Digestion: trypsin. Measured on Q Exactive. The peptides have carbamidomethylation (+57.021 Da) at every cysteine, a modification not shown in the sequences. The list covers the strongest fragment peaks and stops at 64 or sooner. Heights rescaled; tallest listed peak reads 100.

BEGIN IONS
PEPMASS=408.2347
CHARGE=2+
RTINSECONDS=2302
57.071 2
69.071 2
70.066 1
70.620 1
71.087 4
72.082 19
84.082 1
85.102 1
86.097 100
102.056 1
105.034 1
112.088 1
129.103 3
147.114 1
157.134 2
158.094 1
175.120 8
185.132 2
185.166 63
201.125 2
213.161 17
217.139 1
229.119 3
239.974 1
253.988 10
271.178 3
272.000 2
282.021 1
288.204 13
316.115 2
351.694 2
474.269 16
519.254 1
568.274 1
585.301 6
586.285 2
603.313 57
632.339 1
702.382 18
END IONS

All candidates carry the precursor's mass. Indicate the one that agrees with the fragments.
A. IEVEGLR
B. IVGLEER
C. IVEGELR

Best fit: C
Totals of matched b and y ions: 5 for A, 5 for B and 7 for C.

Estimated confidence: 95%
Marked peaks:
175.120,y_1
288.204,y_2
474.269,y_4
603.313,y_5
702.382,y_6
351.694,y_6 2+
213.161,b_2
158.094,y_1-NH3
271.178,y_2-NH3
585.301,y_5-H2O
586.285,y_5-NH3
185.166,a_2
201.125,internal-VE-CO
229.119,internal-VE
316.115,internal-EGE
72.082,immonium V
86.097,immonium L/I
102.056,immonium E
112.088,immonium R-NH3